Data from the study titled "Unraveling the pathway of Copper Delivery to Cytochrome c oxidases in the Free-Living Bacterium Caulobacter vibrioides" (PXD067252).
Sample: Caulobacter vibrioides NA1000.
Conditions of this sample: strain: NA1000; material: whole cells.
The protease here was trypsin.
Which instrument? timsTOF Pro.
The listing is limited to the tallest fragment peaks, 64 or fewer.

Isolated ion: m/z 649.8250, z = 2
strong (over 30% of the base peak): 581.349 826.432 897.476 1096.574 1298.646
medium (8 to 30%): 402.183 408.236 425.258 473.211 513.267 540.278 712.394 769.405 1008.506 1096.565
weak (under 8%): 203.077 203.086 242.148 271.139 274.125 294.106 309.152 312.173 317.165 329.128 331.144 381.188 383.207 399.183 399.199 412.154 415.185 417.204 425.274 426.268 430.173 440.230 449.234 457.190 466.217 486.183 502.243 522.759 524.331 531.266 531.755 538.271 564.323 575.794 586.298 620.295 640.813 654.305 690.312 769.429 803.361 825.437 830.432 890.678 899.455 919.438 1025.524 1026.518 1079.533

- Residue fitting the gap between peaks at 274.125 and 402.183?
  The interval measures 128.058 and matches glutamine (Q), residue mass 128.059.

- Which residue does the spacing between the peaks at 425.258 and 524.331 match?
  The interval measures 99.073 and matches valine (V), residue mass 99.068.

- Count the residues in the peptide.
  13 amino acid residues.

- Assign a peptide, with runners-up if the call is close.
  AMAQAGGMGVLHR
Estimated confidence: 0.99

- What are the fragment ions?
  203.086 b2
271.139 int AQA
274.125 b3
312.173 y2
331.144 int MAQ
402.183 b4
408.236 y3-NH3
425.258 y3
449.234 y9^2
473.211 b5
513.267 y10^2
524.331 y4
540.278 y11-NH3^2
564.323 y5-NH3
581.349 y5
640.813 precursor-H2O^2
712.394 y6
769.405 y7
826.432 y8
897.476 y9
1008.506 y10-NH3
1025.524 y10
1079.533 y11-NH3
1096.565 y11
1298.646 precursor

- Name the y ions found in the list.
  y2, y3, y4, y5, y6, y7, y8, y9, y10 and y11.

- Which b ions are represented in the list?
  b2, b3, b4 and b5.